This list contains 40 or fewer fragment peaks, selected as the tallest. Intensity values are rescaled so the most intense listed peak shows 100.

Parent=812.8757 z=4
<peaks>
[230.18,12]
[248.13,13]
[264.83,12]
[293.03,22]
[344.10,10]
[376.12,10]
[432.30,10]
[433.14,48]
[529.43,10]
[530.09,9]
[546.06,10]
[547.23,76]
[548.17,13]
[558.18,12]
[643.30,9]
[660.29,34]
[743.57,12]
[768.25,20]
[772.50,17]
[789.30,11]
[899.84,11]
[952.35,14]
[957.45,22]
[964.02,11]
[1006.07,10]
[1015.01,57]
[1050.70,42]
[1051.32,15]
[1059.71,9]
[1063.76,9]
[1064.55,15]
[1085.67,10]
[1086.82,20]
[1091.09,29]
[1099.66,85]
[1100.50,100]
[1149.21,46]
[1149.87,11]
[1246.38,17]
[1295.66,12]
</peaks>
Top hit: (+229.16)-NGYGFVEFEDS(+79.97)RDADDAVYELNGK(+229.16)
Match confidence: 99%
Other candidates: nothing close
Modifications: a TMT 6/10/11-plex tag on the N-terminus, phosphorylation on S11 and a TMT 6/10/11-plex tag on K24; Precursor error: -0.5 ppm; Intensity explained: 62%; Bond coverage: 10 of 23; Protein match: Serine/arginine-rich splicing factor 6 (SRSF6, Q13247); Protein positions: 35-58
Interpreted peaks: b1 at 344.10 | y1 at 376.12 | y2 at 433.14 | y3-17 at 530.09 | b3-18 at 546.06 | y3 at 547.23 | y3 M+1 at 548.17 | y4-17 at 643.30 | y4 at 660.29 | b5 at 768.25 | y5 at 789.30 | b14-98^2+ at 899.84 | y6 at 952.35 | b15-98^2+ at 957.45 | b16-98^2+ at 1015.01 | b17-98^2+ at 1050.70 | y7 at 1051.32 | b16^2+ at 1063.76 | b17^2+ at 1099.66 | b18^2+ at 1149.21 | b20-98^2+ at 1246.38

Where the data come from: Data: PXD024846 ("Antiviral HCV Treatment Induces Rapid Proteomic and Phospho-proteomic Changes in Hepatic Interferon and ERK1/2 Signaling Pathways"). Source species: Homo sapiens. Conditions of this sample: material: liver biopsy; clinical group: chronic hepatitis C virus infection; treatment: before and after direct-acting antiviral therapy mixed in TMT plex. The peptides were measured on Orbitrap Fusion. The fragment scans are low resolution (about ±0.5 m/z).